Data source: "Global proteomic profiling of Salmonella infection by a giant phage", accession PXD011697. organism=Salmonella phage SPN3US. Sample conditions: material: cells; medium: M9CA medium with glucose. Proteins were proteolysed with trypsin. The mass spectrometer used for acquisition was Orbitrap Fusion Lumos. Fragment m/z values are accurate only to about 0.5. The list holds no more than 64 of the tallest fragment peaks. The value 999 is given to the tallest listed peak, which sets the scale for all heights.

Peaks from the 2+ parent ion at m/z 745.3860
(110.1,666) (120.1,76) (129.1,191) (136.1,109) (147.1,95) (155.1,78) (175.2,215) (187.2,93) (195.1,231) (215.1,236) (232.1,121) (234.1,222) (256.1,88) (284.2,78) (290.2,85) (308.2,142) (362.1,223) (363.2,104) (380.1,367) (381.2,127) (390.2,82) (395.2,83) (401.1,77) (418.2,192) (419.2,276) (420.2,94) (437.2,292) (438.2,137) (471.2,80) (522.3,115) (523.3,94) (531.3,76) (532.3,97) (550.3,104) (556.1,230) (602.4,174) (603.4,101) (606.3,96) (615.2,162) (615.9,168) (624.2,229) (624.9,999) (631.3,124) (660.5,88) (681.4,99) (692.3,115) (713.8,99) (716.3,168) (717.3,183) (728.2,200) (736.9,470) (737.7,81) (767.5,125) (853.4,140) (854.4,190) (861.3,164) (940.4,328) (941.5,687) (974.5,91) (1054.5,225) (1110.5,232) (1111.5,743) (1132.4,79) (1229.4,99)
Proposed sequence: EIHGISHNAIWGR - very strong, 99%
Modifications: none; Calculated monoisotopic mass: 1488.7586 Da; Species: Salmonella phage; Precursor neutral mass: 1488.757 Da; Residues whose order the peaks leave open: E1-H3
Peak labels: 175.2 [y1 +R], 232.1 [y2 +G], 418.2 [y3 +W], 531.3 [y4 +I], 602.4 [y5 +A], 716.3 [y6 +N], 853.4 [y7 +H], 940.4 [y8 +S], 1110.5 [y10 +GI], 556.1 [y10(2+)], 380.1 [b3 +EIH], 437.2 [b4 +G], 550.3 [b5 +I], 401.1 [y3-NH3], 362.1 [b3-H2O], 419.2 [b4-H2O], 532.3 [b5-H2O], 941.5 [b9-H2O], 1054.5 [b10-H2O], 215.1 [a2], 522.3 [a5], 110.1 [Imm-H], 381.2 [b3+i], 420.2 [b4-H2O+i]